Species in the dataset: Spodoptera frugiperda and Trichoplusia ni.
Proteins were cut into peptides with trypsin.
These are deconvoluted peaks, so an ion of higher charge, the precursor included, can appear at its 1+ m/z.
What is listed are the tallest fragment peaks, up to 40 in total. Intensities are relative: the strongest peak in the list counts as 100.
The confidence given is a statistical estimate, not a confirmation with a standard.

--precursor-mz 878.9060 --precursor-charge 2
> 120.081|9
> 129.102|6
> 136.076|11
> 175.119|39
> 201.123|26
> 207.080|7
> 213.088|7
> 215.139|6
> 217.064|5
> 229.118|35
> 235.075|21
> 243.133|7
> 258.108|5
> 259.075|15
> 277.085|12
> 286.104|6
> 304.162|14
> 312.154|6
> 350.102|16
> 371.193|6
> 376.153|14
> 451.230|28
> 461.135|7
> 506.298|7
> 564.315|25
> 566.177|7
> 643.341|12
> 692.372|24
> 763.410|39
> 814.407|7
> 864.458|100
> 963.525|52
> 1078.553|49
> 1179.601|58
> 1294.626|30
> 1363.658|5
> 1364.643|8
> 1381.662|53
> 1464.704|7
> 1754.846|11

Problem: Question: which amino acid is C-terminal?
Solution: It is arginine (R).

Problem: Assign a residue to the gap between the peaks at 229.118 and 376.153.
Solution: The difference is 147.035, which corresponds to methionine (M) with oxidation, residue mass 147.035.

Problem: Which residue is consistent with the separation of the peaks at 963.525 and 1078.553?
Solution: The spacing of 115.028 matches aspartate (D), whose residue mass is 115.027.

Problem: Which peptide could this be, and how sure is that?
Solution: VEM(+15.99)SDTDVTAQLFER
ID confidence: 99%

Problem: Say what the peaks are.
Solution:
immonium F 120.081
y1 175.119
a2 201.123
internal-M(+15.99)S-28 207.080
internal-M(+15.99)S-18 217.064
b2 229.118
internal-M(+15.99)S 235.075
internal-EM(+15.99)-18 259.075
internal-EM(+15.99) 277.085
y2 304.162
b3-64 312.154
internal-M(+15.99)SD 350.102
b3 376.153
y3 451.230
y4 564.315
y5 692.372
y6 763.410
y7 864.458
y8 963.525
y9 1078.553
y10 1179.601
y11 1294.626
y12-18 1363.658
y12-17 1364.643
y12 1381.662
y13-64 1464.704

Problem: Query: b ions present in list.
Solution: b2 and b3.